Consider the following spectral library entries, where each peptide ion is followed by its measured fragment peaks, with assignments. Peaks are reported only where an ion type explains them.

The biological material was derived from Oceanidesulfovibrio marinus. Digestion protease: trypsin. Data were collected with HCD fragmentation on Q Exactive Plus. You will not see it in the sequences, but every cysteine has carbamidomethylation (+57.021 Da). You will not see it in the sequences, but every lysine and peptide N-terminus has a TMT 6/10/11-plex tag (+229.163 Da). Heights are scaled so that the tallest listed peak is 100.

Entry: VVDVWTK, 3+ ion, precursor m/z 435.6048
[663.402] 6 [y3]
[642.403] 45 [b4]
[614.411] 10 [a4]
[543.334] 100 [b3]
[477.323] 64 [y2]
[428.307] 11 [b2]
[376.275] 55 [y1]
[329.238] 14 [b1]
[323.691] 7 [y3-NH3++]
[301.243] 8 [a1]
[230.170] 31 [intact tag]
[159.092] 96 [imm W]
Probability: 0.98

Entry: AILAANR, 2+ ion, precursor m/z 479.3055
[783.489] 7 [b6]
[669.449] 20 [b5]
[657.404] 16 [y6]
[598.412] 39 [b4]
[544.320] 13 [y5]
[527.375] 27 [b3]
[470.793] 22 [precursor-NH3++]
[470.301] 8 [precursor-H2O++]
[431.236] 6 [y4]
[414.291] 23 [b2]
[343.172] 8 [y3-NH3]
[301.206] 26 [b1]
[273.212] 12 [a1]
[272.135] 15 [y2-NH3]
[230.170] 59 [intact tag]
[175.119] 100 [y1]
[158.092] 21 [y1-NH3]
[112.087] 15 [imm R-NH3]
Probability: 0.99

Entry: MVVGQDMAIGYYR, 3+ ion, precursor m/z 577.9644
[859.454] 53 [b6]
[742.388] 31 [y6]
[671.350] 35 [y5]
[616.371] 11 [b4]
[559.347] 46 [b3]
[558.266] 60 [y4]
[460.278] 31 [b2]
[361.211] 11 [b1]
[230.170] 100 [intact tag]
[175.119] 34 [y1]
[136.076] 47 [imm Y]
[104.053] 38 [imm M]
Probability: 0.99